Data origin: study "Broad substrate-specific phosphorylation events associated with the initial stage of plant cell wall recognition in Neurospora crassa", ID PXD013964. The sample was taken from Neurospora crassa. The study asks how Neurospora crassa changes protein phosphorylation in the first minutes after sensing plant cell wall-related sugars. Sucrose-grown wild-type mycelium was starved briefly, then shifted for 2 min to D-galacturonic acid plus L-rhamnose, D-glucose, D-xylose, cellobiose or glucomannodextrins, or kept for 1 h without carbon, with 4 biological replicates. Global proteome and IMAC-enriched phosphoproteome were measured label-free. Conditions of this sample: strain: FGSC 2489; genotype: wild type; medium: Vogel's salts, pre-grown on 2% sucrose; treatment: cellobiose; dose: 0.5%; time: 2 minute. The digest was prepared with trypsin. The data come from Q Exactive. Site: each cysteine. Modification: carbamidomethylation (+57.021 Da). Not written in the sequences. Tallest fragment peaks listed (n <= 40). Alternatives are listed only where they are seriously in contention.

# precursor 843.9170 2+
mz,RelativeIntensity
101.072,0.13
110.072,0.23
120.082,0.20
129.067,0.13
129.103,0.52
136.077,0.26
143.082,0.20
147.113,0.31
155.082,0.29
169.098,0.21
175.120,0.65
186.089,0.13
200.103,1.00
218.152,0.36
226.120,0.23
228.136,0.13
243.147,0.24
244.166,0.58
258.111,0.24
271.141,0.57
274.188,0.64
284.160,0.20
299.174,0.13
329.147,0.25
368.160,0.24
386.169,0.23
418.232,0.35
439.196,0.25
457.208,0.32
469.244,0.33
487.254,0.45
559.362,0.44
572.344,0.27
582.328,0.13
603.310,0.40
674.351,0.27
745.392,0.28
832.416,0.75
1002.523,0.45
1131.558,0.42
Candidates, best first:
#1 GAAAADVEGISAAGQAEAK, probability 98%
Modified residues: none; Molecular formula: C69H115N21O28; Theoretical neutral mass: 1685.8220 Da; Precursor mass error: -1.5 ppm; Share of listed intensity explained: 58%; Cleavages seen: 13 of 18; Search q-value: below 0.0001; Protein's organism: Neurospora crassa; Stretches of unproven order: G1-A2, A5-D6, G9-I10, G14-Q15, A16-E17
What each peak is: 147.113 is y1, 218.152 is y2, 418.232 is y4, 603.310 is y6, 674.351 is y7, 745.392 is y8, 832.416 is y9, 1002.523 is y11, 1131.558 is y12, 129.067 is b2, 200.103 is b3, 271.141 is b4, 457.208 is b6, 129.103 is y1-H2O, 439.196 is b6-H2O, 101.072 is a2, 243.147 is a4, 143.082 is int. AA, 186.089 is int. GQ, 258.111 is int. AAD, 329.147 is int. QAE, 386.169 is int. GQAE